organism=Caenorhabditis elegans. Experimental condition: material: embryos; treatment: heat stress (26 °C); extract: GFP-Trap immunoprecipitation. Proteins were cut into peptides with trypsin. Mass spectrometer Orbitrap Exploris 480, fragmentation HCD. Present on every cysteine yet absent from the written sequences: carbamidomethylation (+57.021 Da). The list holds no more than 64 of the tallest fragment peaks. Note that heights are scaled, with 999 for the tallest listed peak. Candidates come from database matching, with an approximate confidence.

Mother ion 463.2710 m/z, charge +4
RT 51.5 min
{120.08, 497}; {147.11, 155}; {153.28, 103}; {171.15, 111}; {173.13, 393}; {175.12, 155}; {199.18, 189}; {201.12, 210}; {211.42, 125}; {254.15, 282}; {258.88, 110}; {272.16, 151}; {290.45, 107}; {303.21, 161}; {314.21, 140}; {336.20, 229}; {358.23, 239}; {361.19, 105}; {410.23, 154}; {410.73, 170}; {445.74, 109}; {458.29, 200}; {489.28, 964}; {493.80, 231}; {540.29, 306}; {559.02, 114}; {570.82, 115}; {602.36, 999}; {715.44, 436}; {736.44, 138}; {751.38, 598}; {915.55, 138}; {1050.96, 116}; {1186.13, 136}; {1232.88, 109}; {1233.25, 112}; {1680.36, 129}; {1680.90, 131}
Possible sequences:
1. VVHFGPNLASLLIADRK (confidence 99%)
Molecular formula: C85H140N24O22; Precursor mass error: -1.4 ppm; Intensity explained: 73%; Cleavages seen: 10 of 16; Source protein: EIF3k (CELE_T16G1.9, Q9U367); Location: 561-577; Taxon: Caenorhabditis elegans; Order taken from the database: V1-H3, F4-G5, P6-N7, S10-L11, A14-D15
Ions assigned: [(147.11, "y1"), (303.21, "y2"), (489.28, "y4"), (602.36, "y5"), (715.44, "y6"), (358.23, "y6^2"), (915.55, "y8"), (458.29, "y8^2"), (493.80, "y9^2"), (336.20, "b3"), (540.29, "b5"), (751.38, "b7"), (171.15, "a2"), (173.13, "int. SL-28"), (201.12, "int. SL"), (254.15, "int. LAS-18"), (272.16, "int. LAS"), (314.21, "int. SLL"), (120.08, "imm(F)")]